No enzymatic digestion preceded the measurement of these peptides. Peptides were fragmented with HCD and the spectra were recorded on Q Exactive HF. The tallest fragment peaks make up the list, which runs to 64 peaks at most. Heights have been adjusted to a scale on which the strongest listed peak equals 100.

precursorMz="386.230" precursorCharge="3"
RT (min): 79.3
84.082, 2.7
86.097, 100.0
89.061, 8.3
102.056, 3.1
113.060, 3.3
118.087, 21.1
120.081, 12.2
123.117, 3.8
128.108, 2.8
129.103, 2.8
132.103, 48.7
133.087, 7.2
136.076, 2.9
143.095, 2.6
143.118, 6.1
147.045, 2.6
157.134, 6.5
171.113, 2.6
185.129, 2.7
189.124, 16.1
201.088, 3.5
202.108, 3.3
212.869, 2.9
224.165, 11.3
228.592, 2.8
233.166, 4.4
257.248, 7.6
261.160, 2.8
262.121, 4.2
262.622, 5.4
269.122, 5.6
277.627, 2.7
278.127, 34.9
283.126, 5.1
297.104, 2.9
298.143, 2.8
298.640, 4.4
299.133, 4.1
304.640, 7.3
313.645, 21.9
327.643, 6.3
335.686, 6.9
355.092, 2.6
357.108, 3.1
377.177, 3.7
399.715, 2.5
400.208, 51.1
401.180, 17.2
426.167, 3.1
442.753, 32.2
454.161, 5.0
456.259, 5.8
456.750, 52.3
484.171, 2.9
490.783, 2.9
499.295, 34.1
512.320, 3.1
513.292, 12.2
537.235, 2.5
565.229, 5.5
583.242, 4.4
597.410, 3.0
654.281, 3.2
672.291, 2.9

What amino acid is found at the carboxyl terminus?
The residue is leucine or isoleucine (L/I).

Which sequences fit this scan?
REDIRELIL
Match confidence: near certain

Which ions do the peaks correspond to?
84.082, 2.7 unassigned
86.097, 100.0 immonium L/I
89.061, 8.3 unassigned
102.056, 3.1 immonium E
113.060, 3.3 unassigned
118.087, 21.1 unassigned
120.081, 12.2 unassigned
123.117, 3.8 unassigned
128.108, 2.8 unassigned
129.103, 2.8 unassigned
132.103, 48.7 y1
133.087, 7.2 unassigned
136.076, 2.9 unassigned
143.095, 2.6 unassigned
143.118, 6.1 unassigned
147.045, 2.6 unassigned
157.134, 6.5 unassigned
171.113, 2.6 unassigned
185.129, 2.7 unassigned
189.124, 16.1 unassigned
201.088, 3.5 unassigned
202.108, 3.3 unassigned
212.869, 2.9 unassigned
224.165, 11.3 unassigned
228.592, 2.8 unassigned
233.166, 4.4 unassigned
257.248, 7.6 unassigned
261.160, 2.8 unassigned
262.121, 4.2 unassigned
262.622, 5.4 unassigned
269.122, 5.6 unassigned
277.627, 2.7 unassigned
278.127, 34.9 unassigned
283.126, 5.1 unassigned
297.104, 2.9 unassigned
298.143, 2.8 unassigned
298.640, 4.4 unassigned
299.133, 4.1 unassigned
304.640, 7.3 unassigned
313.645, 21.9 unassigned
327.643, 6.3 unassigned
335.686, 6.9 b5^2
355.092, 2.6 unassigned
357.108, 3.1 unassigned
377.177, 3.7 unassigned
399.715, 2.5 unassigned
400.208, 51.1 b6^2
401.180, 17.2 b3
426.167, 3.1 unassigned
442.753, 32.2 unassigned
454.161, 5.0 unassigned
456.259, 5.8 unassigned
456.750, 52.3 b7^2
484.171, 2.9 unassigned
490.783, 2.9 unassigned
499.295, 34.1 unassigned
512.320, 3.1 int. IREL
513.292, 12.2 b8^2
537.235, 2.5 unassigned
565.229, 5.5 unassigned
583.242, 4.4 unassigned
597.410, 3.0 unassigned
654.281, 3.2 unassigned
672.291, 2.9 unassigned

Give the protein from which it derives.
Sentrin-specific protease 7 (SENP7, Q9BQF6), residues 1030 to 1038.

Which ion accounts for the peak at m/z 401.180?
You are looking at b3 at m/z 401.180, which corresponds to the first 3 residues (RED), charge 1+.

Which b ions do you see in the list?
b3, b5, b6, b7 and b8.

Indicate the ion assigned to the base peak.
Ion immonium L/I is the peak at m/z 86.097: the immonium ion of leucine or isoleucine.